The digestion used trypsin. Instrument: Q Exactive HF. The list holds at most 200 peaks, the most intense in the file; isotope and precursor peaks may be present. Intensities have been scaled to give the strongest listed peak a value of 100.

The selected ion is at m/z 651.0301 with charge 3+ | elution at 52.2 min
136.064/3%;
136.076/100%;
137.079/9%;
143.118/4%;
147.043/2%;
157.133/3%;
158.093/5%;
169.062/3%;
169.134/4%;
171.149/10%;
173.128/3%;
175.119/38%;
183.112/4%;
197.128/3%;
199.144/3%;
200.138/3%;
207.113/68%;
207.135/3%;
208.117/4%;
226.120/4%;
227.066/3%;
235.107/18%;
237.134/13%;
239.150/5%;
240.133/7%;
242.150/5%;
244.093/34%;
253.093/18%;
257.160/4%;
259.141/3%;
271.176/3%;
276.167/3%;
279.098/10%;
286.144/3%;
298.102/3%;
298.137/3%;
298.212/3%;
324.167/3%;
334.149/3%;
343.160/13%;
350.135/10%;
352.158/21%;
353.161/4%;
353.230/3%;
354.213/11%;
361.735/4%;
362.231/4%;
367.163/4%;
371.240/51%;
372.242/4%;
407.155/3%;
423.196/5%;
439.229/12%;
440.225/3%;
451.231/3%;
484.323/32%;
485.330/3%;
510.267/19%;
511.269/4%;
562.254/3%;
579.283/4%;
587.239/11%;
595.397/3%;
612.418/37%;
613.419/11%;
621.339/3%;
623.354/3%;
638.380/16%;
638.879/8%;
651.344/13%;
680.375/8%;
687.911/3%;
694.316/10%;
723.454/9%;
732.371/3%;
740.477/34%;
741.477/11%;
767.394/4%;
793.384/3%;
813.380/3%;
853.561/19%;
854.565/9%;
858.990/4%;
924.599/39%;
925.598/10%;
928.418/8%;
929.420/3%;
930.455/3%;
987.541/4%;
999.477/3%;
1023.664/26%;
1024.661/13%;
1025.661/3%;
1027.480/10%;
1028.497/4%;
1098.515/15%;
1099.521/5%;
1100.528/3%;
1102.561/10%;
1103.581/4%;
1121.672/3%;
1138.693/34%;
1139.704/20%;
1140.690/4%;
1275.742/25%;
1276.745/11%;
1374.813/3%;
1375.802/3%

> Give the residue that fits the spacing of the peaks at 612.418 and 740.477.
The difference is 128.059, which corresponds to glutamine (Q), residue mass 128.059.

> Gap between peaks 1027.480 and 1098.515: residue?
They sit 71.035 apart, and that matches alanine (A) (residue mass 71.037).

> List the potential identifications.
AYDQVVHDVAIQKLPVR (prob. 0.99)

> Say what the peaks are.
* 136.08 = immonium Y
* 137.08 = immonium Y isotope
* 158.09 = y1-NH3
* 169.13 = internal PV-CO
* 171.15 = internal VV-CO
* 175.12 = y1
* 197.13 = internal PV
* 199.14 = internal VV
* 207.11 = a2
* 208.12 = a2 isotope
* 235.11 = b2
* 237.13 = internal VH
* 242.15 = internal IQ
* 244.09 = internal DQ
* 253.09 = internal HD
* 257.16 = y2-NH3
* 279.10 = internal YD
* 343.16 = internal DQV
* 350.14 = b3
* 352.16 = internal VHD
* 353.16 = internal VHD isotope
* 353.23 = y3-H2O
* 354.21 = y3-NH3
* 362.23 = y6-NH3 2+
* 371.24 = y3
* 372.24 = y3 isotope
* 407.16 = internal YDQ
* 423.20 = internal HDVA
* 451.23 = internal VVHD
* 484.32 = y4
* 485.33 = y4 isotope
* 595.40 = y5-NH3
* 612.42 = y5
* 613.42 = y5 isotope
* 638.38 = y11 2+
* 638.88 = y11 2+ isotope
* 687.91 = y12 2+
* 723.45 = y6-NH3
* 740.48 = y6
* 741.48 = y6 isotope
* 853.56 = y7
* 854.57 = y7 isotope
* 858.99 = y15 2+
* 924.60 = y8
* 925.60 = y8 isotope
* 928.42 = b8
* 929.42 = b8 isotope
* 1023.66 = y9
* 1024.66 = y9 isotope
* 1025.66 = y9 2nd isotope
* 1027.48 = b9
* 1098.52 = b10
* 1099.52 = b10 isotope
* 1100.53 = b10 2nd isotope
* 1121.67 = y10-NH3
* 1138.69 = y10
* 1139.70 = y10 isotope
* 1275.74 = y11
* 1276.75 = y11 isotope
* 1374.81 = y12

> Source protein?
1-deoxy-D-xylulose-5-phosphate synthase (dxs, N0BA38, Hyphomicrobium denitrificans), residues 413 to 429; number of other genes with the same peptide: 1.

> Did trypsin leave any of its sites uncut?
Missed sites: 1, after K13.

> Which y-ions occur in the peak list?
y1, y3, y4, y5, y6, y7, y8, y9, y10, y11, y12 and y15.

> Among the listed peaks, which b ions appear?
b2, b3, b8, b9 and b10.